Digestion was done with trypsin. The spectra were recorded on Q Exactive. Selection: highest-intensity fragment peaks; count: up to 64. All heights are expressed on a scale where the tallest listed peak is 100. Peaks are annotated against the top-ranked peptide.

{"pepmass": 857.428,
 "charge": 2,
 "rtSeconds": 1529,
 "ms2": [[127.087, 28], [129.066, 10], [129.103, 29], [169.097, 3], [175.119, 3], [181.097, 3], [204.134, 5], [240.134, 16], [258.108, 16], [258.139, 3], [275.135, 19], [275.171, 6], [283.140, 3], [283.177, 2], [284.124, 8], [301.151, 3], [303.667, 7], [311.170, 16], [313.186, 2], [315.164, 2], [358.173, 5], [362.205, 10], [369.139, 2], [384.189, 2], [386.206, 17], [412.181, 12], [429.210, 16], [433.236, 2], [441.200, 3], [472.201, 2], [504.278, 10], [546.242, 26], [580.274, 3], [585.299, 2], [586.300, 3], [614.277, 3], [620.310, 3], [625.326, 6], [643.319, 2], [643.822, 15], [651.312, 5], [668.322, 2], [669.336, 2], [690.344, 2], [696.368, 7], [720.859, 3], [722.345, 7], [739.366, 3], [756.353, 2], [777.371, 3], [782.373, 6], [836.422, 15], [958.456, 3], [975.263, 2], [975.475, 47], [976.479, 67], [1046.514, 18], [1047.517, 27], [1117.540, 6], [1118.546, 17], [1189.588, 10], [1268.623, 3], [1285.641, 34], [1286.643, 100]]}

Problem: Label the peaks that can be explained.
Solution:
| m/z | ion |
|---|---|
| 204.134 | y2 |
| 275.171 | y3 |
| 362.205 | y4 |
| 433.236 | y5 |
| 504.278 | y6 |
| 690.344 | y8 |
| 777.371 | y9 |
| 975.475 | y11 |
| 1046.514 | y12 |
| 1117.540 | y13 |
| 1285.641 | y15 |
| 643.319 | y15^2+ |
| 129.066 | b2 |
| 258.108 | b3 |
| 429.210 | b4 |
| 739.366 | b8 |
| 836.422 | b9 |
| 129.103 | y1-18 |
| 958.456 | y11-17 |
| 1268.623 | y15-17 |
| 412.181 | b4-17 |
| 580.274 | b6-17 |
| 651.312 | b7-17 |
| 722.345 | b8-17 |
| 668.322 | b15-17^2+ |
| 240.134 | internal PAA |
| 301.151 | internal AASA |
| 311.170 | internal PAAA |
| 358.173 | internal GEK[Carbamyl] |
| 472.201 | internal PTSAD |

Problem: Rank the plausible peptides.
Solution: AGEK[Carbamyl]PAAAPTSADAASAGK, fairly high

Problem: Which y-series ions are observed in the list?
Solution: y2, y3, y4, y5, y6, y8, y9, y11, y12, y13 and y15.

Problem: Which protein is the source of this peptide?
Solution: Cytochrome C (WJ53_24130, A0AB73FUN9, Burkholderia ubonensis), residues 204 to 222; the same sequence is also encoded elsewhere (other genes: 9).